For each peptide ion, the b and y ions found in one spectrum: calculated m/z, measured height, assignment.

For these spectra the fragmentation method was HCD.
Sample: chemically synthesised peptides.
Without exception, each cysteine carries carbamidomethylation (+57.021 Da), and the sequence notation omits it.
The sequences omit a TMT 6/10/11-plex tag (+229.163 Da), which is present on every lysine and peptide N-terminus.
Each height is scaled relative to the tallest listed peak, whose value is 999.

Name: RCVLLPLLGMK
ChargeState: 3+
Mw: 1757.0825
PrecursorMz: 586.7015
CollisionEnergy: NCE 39
mass: [273.65, 323.19, 376.28, 379.73, 386.27, 436.27, 444.28, 484.80, 507.32, 541.34, 564.34, 597.88, 626.39, 645.37, 677.42, 758.45, 790.51, 871.54, 887.56, 1000.64, 1081.68]
intensity: [80, 160, 350, 519, 30, 639, 70, 829, 190, 519, 999, 110, 80, 50, 500, 160, 120, 200, 190, 10, 60]
assignment: ["b2²⁺", "b3²⁺", "y1", "b4²⁺", "b1", "b5²⁺", "y6²⁺", "b6²⁺", "y2", "b7²⁺", "y3", "b8²⁺", "b9²⁺", "b3", "y4", "b4", "y5", "b5", "y6", "y7", "b7"]

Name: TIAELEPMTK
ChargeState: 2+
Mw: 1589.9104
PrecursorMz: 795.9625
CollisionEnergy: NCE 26
mass: [331.22, 376.28, 444.30, 477.32, 515.34, 608.36, 644.38, 705.42, 757.47, 834.46, 886.51, 947.54, 1076.59, 1114.60, 1147.62, 1215.65, 1260.71]
intensity: [250, 440, 290, 130, 210, 30, 360, 999, 350, 280, 819, 220, 150, 60, 220, 180, 150]
assignment: ["b1", "y1", "b2", "y2", "b3", "y3", "b4", "y4", "b5", "y5", "b6", "y6", "y7", "b8", "y8", "b9", "y9"]

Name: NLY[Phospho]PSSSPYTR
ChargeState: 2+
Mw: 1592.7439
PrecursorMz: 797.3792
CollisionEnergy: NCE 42
mass: [175.12, 276.17, 344.21, 439.23, 457.30, 536.28, 623.31, 700.33, 710.35, 797.38, 884.41, 894.43, 1137.46, 1250.55, 1419.64]
intensity: [529, 140, 999, 30, 619, 370, 120, 490, 80, 150, 20, 380, 40, 40, 40]
assignment: ["y1", "y2", "b1", "y3", "b2", "y4", "y5", "b3", "y6", "y7", "b5", "y8", "y9", "y10", "b10"]

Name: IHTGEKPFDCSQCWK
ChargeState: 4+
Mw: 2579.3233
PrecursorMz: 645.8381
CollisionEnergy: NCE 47
mass: [240.66, 291.18, 319.69, 343.25, 375.57, 376.28, 384.22, 407.92, 480.31, 495.28, 562.36, 562.85, 581.36, 638.38, 684.91, 722.39, 742.42, 767.42, 850.44]
intensity: [160, 90, 90, 579, 110, 999, 80, 20, 290, 10, 470, 280, 40, 40, 20, 200, 100, 90, 10]
assignment: ["b2²⁺", "b3²⁺", "b4²⁺", "b1", "b6³⁺", "y1", "b5²⁺", "b7³⁺", "b2", "b9³⁺", "y2", "b6²⁺", "b3", "b4", "b8²⁺", "y3", "b9²⁺", "b5", "y4"]